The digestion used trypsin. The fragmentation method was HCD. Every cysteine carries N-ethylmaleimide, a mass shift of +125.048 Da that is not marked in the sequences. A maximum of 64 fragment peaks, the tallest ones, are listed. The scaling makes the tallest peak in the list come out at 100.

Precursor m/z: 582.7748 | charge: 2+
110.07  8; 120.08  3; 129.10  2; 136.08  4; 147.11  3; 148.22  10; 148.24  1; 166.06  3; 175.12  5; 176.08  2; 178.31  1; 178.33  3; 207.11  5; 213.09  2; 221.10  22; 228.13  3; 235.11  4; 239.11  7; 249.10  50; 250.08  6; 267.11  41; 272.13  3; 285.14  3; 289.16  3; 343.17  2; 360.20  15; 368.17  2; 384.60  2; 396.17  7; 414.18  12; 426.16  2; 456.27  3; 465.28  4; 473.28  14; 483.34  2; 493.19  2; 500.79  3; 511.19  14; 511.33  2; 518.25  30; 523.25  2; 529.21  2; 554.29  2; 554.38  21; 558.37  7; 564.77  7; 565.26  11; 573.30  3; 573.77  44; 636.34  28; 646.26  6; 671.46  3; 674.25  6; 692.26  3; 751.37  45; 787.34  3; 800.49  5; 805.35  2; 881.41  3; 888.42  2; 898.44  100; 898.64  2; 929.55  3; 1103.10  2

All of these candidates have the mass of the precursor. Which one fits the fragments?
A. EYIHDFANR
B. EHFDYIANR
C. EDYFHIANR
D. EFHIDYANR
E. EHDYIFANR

Best fit: B
Matches (b and y ions) = 6 for A, 12 for B, 7 for C, 8 for D and 7 for E.

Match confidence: high
Ion assignments: y1 +R at 175.12, y2 +N at 289.16, y3 +A at 360.20, y4 +I at 473.28, y5 +Y at 636.34, y6 +D at 751.37, y7 +F at 898.44, y8(2+) +H at 518.25, b2 +EH at 267.11, b3 +F at 414.18, b5 +DY at 692.26, b6 +I at 805.35, y2-17 at 272.13, y3-17 at 343.17, y7-17 at 881.41, b2-18 at 249.10, b3-18 at 396.17, b4-18 at 511.19, b5-18 at 674.25, b6-18 at 787.34, a2 at 239.11, prec-18(2+) at 573.77, HF internal at 285.14, FDY internal at 426.16, immonium H at 110.07, immonium F at 120.08, immonium Y at 136.08